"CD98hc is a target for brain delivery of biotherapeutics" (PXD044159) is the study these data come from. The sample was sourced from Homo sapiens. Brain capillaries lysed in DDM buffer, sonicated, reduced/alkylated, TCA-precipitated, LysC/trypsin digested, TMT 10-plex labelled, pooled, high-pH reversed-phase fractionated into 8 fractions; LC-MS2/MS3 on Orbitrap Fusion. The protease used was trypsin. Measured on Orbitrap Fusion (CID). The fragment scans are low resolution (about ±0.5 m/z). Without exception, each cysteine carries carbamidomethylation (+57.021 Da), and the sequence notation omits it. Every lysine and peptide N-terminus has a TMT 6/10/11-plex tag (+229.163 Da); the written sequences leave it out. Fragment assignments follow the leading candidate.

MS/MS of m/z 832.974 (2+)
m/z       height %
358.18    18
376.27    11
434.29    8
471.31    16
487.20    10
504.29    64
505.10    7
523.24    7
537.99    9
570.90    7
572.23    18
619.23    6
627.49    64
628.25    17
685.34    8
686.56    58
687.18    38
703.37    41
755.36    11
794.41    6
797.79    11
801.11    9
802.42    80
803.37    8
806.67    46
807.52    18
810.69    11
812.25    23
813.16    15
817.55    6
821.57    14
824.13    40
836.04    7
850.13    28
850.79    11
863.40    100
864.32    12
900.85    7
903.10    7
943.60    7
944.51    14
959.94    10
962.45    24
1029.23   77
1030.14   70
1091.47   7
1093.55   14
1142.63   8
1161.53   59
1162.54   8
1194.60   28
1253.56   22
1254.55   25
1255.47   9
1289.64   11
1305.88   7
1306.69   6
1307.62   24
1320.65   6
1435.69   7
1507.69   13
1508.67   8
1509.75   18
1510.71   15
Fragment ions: 358.18 [b1] | 376.27 [y1] | 471.31 [b2] | 487.20 [y2-NH3] | 504.29 [y2] | 505.10 [y2+i] | 572.23 [b3] | 619.23 [y3] | 685.34 [b4-H2O] | 703.37 [b4] | 802.42 [b5] | 803.37 [b5+i] | 824.13 [prec-H2O^2] | 863.40 [y5] | 864.32 [y5+i] | 944.51 [y6-H2O] | 962.45 [y6] | 1093.55 [y7] | 1161.53 [b8] | 1162.54 [b8+i] | 1194.60 [y8] | 1289.64 [b9] | 1307.62 [y9]
Peptide candidates:
  QITMVPFDQK (confidence 99%)
Mods: only the fixed ones
Formula: C70[13C]8H127N15[15N]2O20S
Calculated monoisotopic mass: 1663.9373 Da
Cleavages seen: 8 of 9
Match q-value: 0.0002
Organism: Homo sapiens
Neutral mass: 1663.933 Da